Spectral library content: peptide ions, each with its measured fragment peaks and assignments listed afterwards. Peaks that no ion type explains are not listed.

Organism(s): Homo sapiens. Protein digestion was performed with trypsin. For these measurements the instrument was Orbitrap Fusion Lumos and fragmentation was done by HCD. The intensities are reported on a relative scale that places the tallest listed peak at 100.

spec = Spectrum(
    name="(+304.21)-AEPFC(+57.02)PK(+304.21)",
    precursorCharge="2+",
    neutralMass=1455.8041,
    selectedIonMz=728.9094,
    peakList=[(305.215,19,"whole tag"),(348.257,9,"a(1)"),(376.252,42,"b(1)"),(405.159,7,"internal-PFC(+57.02)"),(451.320,17,"y(1)"),(477.300,17,"a(2)"),(505.295,76,"b(2)"),(548.373,100,"y(2)"),(602.347,7,"b(3)"),(708.404,34,"y(3)"),(719.906,3,"prec-H2O++"),(721.420,8,"a(4)"),(749.416,22,"b(4)"),(855.472,7,"y(4)"),(881.451,23,"a(5)"),(909.446,38,"b(5)"),(952.525,92,"y(5)"),(1063.554,12,"y(6)-H2O"),(1081.566,15,"y(6)")]
)
Match probability: 99%

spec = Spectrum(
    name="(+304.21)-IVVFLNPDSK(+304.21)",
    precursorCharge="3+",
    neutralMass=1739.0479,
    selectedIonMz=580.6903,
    peakList=[(120.081,40,"imm F"),(185.092,7,"internal-PD-CO"),(212.103,2,"internal-NP"),(213.087,11,"internal-PD"),(228.134,5,"internal-LN"),(233.165,5,"internal-FL-CO"),(261.160,2,"internal-FL"),(300.119,3,"internal-PDS"),(305.214,8,"whole tag"),(366.714,10,"y(4)-H2O++"),(375.202,2,"internal-FLN"),(375.720,35,"y(4)++"),(390.304,7,"a(1)"),(418.299,27,"b(1)"),(451.320,20,"y(1)"),(472.256,2,"internal-FLNP"),(489.372,2,"a(2)"),(517.367,48,"b(2)"),(520.342,2,"y(2)-H2O"),(538.352,45,"y(2)"),(588.441,4,"a(3)"),(616.436,100,"b(3)"),(635.368,5,"y(3)-H2O"),(653.379,33,"y(3)"),(732.421,6,"y(4)-H2O"),(735.509,8,"a(4)"),(750.432,58,"y(4)"),(763.504,81,"b(4)"),(847.448,5,"y(5)-NH3"),(848.594,3,"a(5)"),(864.475,7,"y(5)"),(876.588,19,"b(5)"),(960.532,2,"y(6)-NH3"),(962.636,2,"a(6)"),(990.630,12,"b(6)")]
)
Match probability: 99%

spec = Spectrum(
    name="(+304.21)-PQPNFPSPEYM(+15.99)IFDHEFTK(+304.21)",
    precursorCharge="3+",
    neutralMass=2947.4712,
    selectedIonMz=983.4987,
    peakList=[(110.071,17,"imm H"),(120.081,9,"imm F"),(212.103,12,"internal-PN"),(226.118,7,"internal-QP"),(227.102,11,"internal-PE"),(267.108,9,"internal-HE"),(305.214,22,"whole tag"),(411.187,8,"internal-PSPE"),(451.320,38,"y(1)"),(483.272,16,"y(5)++"),(502.330,21,"a(2)"),(529.204,7,"internal-FDHE"),(530.326,100,"b(2)"),(537.201,9,"internal-PEYM(+15.99)"),(552.368,34,"y(2)"),(614.320,10,"y(7)++"),(699.436,61,"y(3)"),(741.422,32,"b(4)"),(810.469,8,"y(4)-H2O"),(828.479,37,"y(4)"),(860.494,33,"a(5)"),(888.490,71,"b(5)"),(962.167,19,"prec-CH4SO+++"),(962.499,49,"prec-CH4SO+++ iso1"),(965.536,36,"y(5)"),(1072.572,33,"b(7)"),(1080.564,23,"y(6)"),(1227.632,20,"y(7)"),(1298.667,13,"b(9)"),(1340.716,9,"y(8)"),(1423.749,9,"y(9)-CH4SO"),(1812.915,7,"y(12)-CH4SO")]
)
Match probability: 99%